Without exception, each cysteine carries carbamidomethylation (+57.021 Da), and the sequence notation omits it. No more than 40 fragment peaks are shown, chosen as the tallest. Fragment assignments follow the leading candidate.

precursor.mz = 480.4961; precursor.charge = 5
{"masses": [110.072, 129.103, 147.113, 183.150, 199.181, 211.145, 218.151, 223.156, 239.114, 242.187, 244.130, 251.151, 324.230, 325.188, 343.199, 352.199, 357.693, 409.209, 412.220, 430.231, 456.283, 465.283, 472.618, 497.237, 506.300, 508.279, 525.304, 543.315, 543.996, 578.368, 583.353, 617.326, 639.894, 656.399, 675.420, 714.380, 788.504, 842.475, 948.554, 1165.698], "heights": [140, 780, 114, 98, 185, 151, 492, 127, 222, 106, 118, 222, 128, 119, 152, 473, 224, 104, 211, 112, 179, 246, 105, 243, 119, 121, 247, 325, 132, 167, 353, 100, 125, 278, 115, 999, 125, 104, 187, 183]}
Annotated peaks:
- immonium H, 110.072
- y1-H2O, 129.103
- y1, 147.113
- int(LP-CO), 183.150
- int(LP), 211.145
- y2, 218.151
- int(HL-CO), 223.156
- int(TH), 239.114
- int(LK), 242.187
- b2, 244.130
- int(HL), 251.151
- int(LPL), 324.230
- b3-H2O, 325.188
- b3, 343.199
- int(LTH), 352.199
- y7²⁺, 357.693
- b4, 456.283
- int(LLTH), 465.283
- y13³⁺, 472.618
- int(PGNLD), 497.237
- y14³⁺, 506.300
- b5-H2O, 525.304
- b5, 543.315
- y15³⁺, 543.996
- y11²⁺, 583.353
- y6, 617.326
- y12²⁺, 639.894
- b6, 656.399
- y7, 714.380
- y8, 842.475
- y11, 1165.698
Best match: DKVISLLLTHLPLLKPGNLDAK
Certainty: high, 99%
Mods: none; Monoisotopic mass: 2397.4359 Da; Mass error: +3.4 ppm; Share of listed intensity explained: 85%; Cleavages seen: 15 of 21; Source protein: Protein Smaug homolog 1 (SAMD4A, Q9UPU9); Position in protein: 77-98; Species: Homo sapiens

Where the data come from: The analysed material came from Homo sapiens. The digest was prepared with trypsin. The fragmentation method was HCD.